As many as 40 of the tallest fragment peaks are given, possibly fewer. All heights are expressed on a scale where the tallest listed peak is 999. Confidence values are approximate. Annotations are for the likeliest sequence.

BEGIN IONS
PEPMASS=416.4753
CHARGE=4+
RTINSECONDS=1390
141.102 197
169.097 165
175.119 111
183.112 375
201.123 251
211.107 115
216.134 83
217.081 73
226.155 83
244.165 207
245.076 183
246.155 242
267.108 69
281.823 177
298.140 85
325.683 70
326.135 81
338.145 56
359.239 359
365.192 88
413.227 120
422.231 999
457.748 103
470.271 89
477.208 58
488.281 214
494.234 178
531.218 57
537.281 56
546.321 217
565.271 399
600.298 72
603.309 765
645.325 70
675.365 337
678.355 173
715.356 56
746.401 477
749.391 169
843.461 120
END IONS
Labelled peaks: 141.10: int. AP-CO, 169.10: int. AP, 211.11: b(2)-NH3, 216.13: int. SK, 217.08: int. ES, 226.16: y(2)-H2O, 244.17: y(2), 267.11: int. HE, 281.82: y(8)³⁺, 298.14: int. PAE, 338.15: int. HEA, 365.19: b(3), 413.23: y(8)-H2O²⁺, 422.23: y(8)²⁺, 457.75: y(9)²⁺, 477.21: b(4)-NH3, 494.23: b(4), 546.32: y(5), 565.27: b(5), 600.30: int. PAESSK, 675.37: y(6), 678.36: b(6), 746.40: y(7), 749.39: b(7), 843.46: y(8)
Sequences that fit:
#1 NLHEALAAPAESSKPK, probability 99%
Modifications: none
Formula: C72H119N21O24
Calculated monoisotopic mass: 1661.8737 Da
Precursor error: -1.0 ppm
Explained intensity: 62%
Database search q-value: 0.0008
Protein match: Protein METHYLENE BLUE SENSITIVITY 2 (MBS2, Q9FFD8)
Organism: Arabidopsis thaliana
Measured neutral mass: 1661.872 Da

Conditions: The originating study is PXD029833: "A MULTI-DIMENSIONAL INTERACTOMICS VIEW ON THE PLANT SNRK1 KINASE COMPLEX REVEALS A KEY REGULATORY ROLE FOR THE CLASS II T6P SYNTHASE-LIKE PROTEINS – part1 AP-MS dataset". Organism(s): Arabidopsis thaliana. Enzyme: trypsin.